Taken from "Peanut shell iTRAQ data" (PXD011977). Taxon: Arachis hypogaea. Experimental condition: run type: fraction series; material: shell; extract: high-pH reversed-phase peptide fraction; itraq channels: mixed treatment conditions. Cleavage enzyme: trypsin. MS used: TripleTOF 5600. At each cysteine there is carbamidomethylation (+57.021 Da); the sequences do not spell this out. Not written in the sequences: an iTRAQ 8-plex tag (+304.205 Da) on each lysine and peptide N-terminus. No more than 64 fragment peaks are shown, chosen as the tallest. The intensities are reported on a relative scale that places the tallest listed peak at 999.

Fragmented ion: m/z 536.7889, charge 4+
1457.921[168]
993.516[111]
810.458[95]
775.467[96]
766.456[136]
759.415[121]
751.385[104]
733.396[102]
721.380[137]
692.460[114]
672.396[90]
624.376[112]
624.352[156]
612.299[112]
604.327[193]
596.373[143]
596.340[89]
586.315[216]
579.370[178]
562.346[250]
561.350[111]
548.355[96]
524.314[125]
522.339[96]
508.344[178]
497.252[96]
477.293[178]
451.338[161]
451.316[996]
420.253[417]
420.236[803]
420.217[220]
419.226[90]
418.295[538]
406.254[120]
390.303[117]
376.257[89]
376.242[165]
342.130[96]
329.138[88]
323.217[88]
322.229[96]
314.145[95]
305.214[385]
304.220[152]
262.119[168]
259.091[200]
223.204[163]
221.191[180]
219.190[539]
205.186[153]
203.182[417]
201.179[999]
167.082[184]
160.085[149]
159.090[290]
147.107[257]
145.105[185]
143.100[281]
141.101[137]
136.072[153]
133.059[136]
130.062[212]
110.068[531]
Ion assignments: 451.316 (y1 +K) | 579.370 (y2 +Q) | 692.460 (y3 +L) | 420.236 (b1 +D) | 604.327 (b3 +PS) | 751.385 (b4 +F) | 562.346 (y2-NH3) | 586.315 (b3-H2O) | 733.396 (b4-H2O)
Suggested sequence: DPSFNQMAEQLQK [secure]
Mods: only the fixed ones | Molecular formula: C79[13C]14H150N24[15N]2O29S | Explained intensity: 22% | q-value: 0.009 | Stretches of unproven order: P2-S3, N5-Q10